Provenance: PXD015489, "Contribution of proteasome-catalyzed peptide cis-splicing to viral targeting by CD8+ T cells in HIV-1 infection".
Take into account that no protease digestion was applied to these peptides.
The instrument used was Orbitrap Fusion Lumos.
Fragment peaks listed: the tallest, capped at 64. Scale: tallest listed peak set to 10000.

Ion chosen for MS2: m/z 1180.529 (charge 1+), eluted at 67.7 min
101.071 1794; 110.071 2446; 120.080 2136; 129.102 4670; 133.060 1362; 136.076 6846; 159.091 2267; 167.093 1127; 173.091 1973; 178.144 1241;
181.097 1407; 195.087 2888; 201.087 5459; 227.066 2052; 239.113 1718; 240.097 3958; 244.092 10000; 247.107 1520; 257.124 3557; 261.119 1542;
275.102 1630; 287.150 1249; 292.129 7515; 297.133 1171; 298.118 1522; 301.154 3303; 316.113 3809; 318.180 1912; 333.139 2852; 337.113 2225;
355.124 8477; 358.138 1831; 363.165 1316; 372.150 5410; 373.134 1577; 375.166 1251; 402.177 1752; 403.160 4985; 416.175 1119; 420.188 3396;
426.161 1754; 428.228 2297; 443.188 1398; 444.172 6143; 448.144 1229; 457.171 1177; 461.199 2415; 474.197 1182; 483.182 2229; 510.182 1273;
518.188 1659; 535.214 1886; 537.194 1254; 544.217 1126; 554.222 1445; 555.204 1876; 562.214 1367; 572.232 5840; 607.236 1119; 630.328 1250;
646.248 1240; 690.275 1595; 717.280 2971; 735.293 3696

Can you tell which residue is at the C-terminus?
L/I = leucine or isoleucine.

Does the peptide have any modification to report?
Modifications to report: none.

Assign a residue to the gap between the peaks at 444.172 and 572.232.
The spacing comes out at 128.060. That corresponds to glutamine (Q), residue mass 128.059.

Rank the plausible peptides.
AEDQQYQWL 99%

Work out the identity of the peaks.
{"101.071": "Imm-Q", "136.076": "Imm-Y", "159.091": "Imm-W", "173.091": "a2", "201.087": "b2", "316.113": "b3", "318.180": "y2", "355.124": "internal-EDQ-18", "372.150": "internal-DQQ", "373.134": "internal-EDQ", "416.175": "a4", "420.188": "internal-QQY", "426.161": "b4-18", "428.228": "y3-18", "444.172": "b4", "535.214": "internal-DQQY", "554.222": "b5-18", "555.204": "b5-17", "572.232": "b5", "717.280": "b6-18", "735.293": "b6"}

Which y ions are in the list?
y2.

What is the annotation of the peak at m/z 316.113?
It is b3 at m/z 316.113: the first 3 residues (AED), charge 1+.

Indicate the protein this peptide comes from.
Proteasome assembly chaperone 1 (PSMG1, O95456), residues 142 to 150.